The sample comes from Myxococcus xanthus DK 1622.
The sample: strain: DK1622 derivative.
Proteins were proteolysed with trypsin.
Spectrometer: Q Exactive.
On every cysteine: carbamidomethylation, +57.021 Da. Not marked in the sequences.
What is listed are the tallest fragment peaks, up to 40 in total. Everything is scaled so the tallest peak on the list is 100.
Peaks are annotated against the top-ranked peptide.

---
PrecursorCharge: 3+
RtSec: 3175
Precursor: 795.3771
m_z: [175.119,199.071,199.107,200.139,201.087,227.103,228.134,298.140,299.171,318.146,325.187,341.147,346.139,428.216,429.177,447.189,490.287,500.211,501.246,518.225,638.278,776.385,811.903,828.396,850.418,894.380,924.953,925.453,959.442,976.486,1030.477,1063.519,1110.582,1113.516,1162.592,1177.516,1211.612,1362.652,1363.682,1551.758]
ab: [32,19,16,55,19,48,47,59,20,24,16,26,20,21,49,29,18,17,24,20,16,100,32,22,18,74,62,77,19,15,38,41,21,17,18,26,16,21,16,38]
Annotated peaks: 490.287 y4, 1110.582 y10, 1211.612 y11 +T, 1551.758 y15, 776.385 y15++, 811.903 y16++ +A, 924.953 y18++ +PE, 199.071 b2-H2O, 346.139 b3-H2O, 447.189 b4-H2O, 518.225 b5-H2O, 298.140 int. APE, 341.147 int. PGAD, 925.453 y18++ isotope
Peptide candidates:
#1 ESFTAPEAPGADTPTHAVDETLK (90%)
Modifications: none
Molecular formula: C103H158N26O39
Monoisotopic mass: 2383.1179 Da
Precursor mass error: -3.6 ppm
Intensity explained: 43%
Bond coverage: 6 of 22
Protein: G domain-containing protein (MXAN_6892, Q1CX66)
Protein positions: 379-401
Taxon: Myxococcus xanthus